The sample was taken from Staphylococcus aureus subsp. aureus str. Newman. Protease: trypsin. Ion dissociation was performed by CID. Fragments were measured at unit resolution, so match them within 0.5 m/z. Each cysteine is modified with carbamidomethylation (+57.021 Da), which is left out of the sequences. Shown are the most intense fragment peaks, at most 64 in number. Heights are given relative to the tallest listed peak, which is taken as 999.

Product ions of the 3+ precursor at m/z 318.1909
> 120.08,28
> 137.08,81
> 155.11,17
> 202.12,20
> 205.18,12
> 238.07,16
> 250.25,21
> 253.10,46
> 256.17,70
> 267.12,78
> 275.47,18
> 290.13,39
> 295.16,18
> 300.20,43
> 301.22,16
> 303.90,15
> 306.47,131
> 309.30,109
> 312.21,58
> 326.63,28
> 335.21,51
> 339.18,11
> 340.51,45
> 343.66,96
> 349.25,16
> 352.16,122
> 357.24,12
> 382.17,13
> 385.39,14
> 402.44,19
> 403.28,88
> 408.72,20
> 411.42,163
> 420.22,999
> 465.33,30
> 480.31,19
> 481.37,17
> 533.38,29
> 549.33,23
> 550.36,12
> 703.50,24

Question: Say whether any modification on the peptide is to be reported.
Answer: The answer is yes: a heavy SILAC label on K2 and a heavy SILAC label on K7.

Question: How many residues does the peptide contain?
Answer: A total of 7 residues.

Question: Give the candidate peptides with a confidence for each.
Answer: IK[+8.0142]WNFTK[+8.0142]
Confidence in the match: 0.99
Alternative assignments: none found

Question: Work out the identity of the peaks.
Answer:
120.08 immonium F
137.08 y(1)-H2O
250.25 b(2)
256.17 y(2)
343.66 y(5)-NH3++ or y(5)-H2O++
352.16 y(5)++
403.28 y(3)
411.42 y(6)-H2O++
420.22 y(6)++
533.38 b(4)-NH3
703.50 y(5)

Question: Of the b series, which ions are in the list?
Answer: b2.